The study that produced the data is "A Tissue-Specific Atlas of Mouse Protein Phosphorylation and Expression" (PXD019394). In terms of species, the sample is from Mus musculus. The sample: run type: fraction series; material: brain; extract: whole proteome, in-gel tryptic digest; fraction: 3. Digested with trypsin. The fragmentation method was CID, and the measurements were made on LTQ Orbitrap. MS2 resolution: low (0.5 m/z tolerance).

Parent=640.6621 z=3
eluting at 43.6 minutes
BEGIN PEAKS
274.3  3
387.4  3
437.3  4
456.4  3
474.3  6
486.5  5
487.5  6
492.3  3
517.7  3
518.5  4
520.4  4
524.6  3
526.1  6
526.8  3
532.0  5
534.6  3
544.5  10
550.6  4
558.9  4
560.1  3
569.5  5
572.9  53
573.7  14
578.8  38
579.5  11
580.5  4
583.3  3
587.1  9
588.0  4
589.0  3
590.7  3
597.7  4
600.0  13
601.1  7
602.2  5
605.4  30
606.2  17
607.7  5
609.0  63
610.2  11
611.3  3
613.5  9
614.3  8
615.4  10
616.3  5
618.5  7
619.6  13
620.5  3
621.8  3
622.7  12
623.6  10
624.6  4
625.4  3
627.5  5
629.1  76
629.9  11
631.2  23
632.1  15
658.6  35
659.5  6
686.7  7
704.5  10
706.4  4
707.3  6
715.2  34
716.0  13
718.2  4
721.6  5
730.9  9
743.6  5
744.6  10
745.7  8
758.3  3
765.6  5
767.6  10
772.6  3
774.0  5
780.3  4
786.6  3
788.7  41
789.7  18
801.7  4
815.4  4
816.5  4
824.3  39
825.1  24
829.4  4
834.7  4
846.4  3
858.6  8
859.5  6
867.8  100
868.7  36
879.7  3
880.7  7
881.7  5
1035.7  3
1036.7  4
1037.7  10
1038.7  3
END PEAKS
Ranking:
- GESAM[Oxidation]LVENTKEEVIVR, probability 99%
Modified residues: oxidation on M5 | Calculated monoisotopic mass: 1918.9670 Da | Matched intensity: 42% | Bonds covered: 9 of 16 | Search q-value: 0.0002 | Protein: Reticulon-4 (Rtn4, Q99P72) | Protein positions: 294-310 | Protein's organism: Mus musculus | Precursor neutral mass: 1918.964 Da | Order not shown by the fragments: G1-E2, S3-A4, N9-K11, E13-V14, I15-R17
Annotation: 387.4 (y3), 544.5 (y9^2), 578.8 (y15^3), 587.1 (b6-H2O), 588.0 (b6-H2O iso1), 600.0 (y10-H2O^2), 605.4 (b6), 609.0 (y10^2), 615.4 (y5), 616.3 (y5 iso1), 658.6 (y11^2), 704.5 (b7), 715.2 (y12^2), 744.6 (y6), 767.6 (b14^2), 788.7 (y13^2), 824.3 (y14^2 or b15^2), 858.6 (y15-H2O^2), 867.8 (y15^2)